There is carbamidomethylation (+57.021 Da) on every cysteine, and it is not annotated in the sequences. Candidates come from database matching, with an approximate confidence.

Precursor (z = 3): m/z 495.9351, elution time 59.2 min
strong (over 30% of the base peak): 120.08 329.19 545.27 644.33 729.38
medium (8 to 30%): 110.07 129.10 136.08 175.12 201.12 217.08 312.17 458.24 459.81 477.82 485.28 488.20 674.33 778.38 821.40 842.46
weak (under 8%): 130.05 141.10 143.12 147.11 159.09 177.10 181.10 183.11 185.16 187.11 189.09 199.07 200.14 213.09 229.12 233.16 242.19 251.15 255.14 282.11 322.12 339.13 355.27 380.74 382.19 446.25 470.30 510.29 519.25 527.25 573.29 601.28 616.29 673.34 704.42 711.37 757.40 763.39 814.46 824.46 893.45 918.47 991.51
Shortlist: {"LKIDGSDIVSEGPR": "98%"}
Modifications: none; Molecular formula: C63H108N18O23; Monoisotopic mass: 1484.7835 Da; Cleavages seen: 9 of 13; Order not fixed by the main ion series: L1-K2, G5-D7, G12-P13
Fragment ions:
ion	m/z
y1	175.12
internal VS	187.11
internal SE-CO	189.09
internal SE-H2O	199.07
internal ID-CO	201.12
internal SE	217.08
internal ID	229.12
b2	242.19
y2-NH3	255.14
y3-NH3	312.17
y3	329.19
b3	355.27
y4	458.24
b4	470.30
b5-NH3	510.29
y5-H2O	527.25
y5	545.27
y6	644.33
b7-H2O	711.37
b7	729.38
b8-H2O	824.46
b8	842.46

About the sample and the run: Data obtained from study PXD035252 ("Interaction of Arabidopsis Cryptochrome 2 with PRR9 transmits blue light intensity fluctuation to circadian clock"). Species: Arabidopsis thaliana. Sample conditions: genotype: PRR9:PRR9-GFP transgenic; material: seedlings; treatment: blue light 40 µmol m-2 s-1; time: 5 h blue light from ZT0 (ZT5); medium: MS medium with 3% sucrose; extract: GFP-Trap immunoprecipitation of PRR9-GFP, on-bead trypsin digest. For digestion, trypsin was used. Recorded with HCD fragmentation (instrument: Orbitrap Fusion Lumos).